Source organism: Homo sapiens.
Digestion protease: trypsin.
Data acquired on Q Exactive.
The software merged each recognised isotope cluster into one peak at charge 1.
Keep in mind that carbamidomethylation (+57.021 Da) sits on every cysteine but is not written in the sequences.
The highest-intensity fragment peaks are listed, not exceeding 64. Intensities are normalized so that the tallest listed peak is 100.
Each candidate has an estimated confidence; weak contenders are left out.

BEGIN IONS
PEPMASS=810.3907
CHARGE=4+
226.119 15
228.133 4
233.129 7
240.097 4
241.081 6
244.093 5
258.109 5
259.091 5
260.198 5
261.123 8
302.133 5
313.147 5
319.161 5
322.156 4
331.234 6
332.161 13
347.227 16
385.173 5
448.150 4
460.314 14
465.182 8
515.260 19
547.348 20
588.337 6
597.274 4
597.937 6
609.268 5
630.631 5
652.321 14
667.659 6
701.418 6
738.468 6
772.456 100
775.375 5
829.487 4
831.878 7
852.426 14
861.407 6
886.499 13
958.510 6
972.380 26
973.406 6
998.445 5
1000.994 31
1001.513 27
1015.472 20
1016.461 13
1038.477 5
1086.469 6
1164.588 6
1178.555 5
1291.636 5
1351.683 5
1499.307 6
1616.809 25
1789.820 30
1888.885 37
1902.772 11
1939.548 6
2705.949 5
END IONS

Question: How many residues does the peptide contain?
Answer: A total of 27 residues.

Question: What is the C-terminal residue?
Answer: Residue: lysine (K).

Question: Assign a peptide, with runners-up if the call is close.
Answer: APYYNYKDPAGHFHQVWYDNPQSISLK
Confidence: 99%

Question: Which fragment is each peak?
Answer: 260.198 = y(2); 347.227 = y(3); 460.314 = y(4); 547.348 = y(5); 772.456 = y(7); 886.499 = y(8); 1001.513 = y(9); 1164.588 = y(10); 332.161 = b(3); 609.268 = b(5); 1015.472 = b(8); 1789.820 = b(15); 597.274 = b(15)^3; 1888.885 = b(16); 998.445 = b(8)-NH3; 226.119 = internal-PQ; 228.133 = internal-QV; 233.129 = internal-PY-CO; 261.123 = internal-PY

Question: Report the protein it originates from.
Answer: Di-N-acetylchitobiase (CTBS, Q01459), residues 313 to 339.

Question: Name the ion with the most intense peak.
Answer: The m/z 772.456 peak is y(7), meaning the last 7 residues (PQSISLK), charge 1+.